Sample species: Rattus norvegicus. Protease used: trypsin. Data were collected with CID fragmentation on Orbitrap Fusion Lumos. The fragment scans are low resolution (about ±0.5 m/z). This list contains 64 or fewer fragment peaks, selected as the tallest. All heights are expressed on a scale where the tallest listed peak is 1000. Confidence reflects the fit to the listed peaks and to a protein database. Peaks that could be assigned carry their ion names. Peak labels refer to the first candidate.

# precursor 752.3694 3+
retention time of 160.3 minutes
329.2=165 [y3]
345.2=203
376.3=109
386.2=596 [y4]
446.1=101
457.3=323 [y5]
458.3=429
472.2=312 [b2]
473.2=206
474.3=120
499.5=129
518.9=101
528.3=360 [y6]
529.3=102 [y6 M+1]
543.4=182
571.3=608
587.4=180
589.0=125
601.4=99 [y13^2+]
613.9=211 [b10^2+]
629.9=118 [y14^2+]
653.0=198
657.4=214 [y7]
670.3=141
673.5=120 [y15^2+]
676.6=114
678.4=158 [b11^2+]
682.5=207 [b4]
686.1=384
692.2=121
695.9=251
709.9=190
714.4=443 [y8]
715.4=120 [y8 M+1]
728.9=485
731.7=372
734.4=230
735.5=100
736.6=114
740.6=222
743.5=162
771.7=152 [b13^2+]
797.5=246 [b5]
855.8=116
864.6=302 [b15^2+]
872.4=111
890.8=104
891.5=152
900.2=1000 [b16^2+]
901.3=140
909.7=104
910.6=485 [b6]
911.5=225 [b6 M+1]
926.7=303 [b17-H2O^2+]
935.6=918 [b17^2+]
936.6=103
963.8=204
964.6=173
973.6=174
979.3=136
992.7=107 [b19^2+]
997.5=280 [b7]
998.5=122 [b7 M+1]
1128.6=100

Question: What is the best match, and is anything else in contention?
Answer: [TMT6plex]-LEPLDLSGGDEGEGEAAGGPR
Chance of being right: 0.99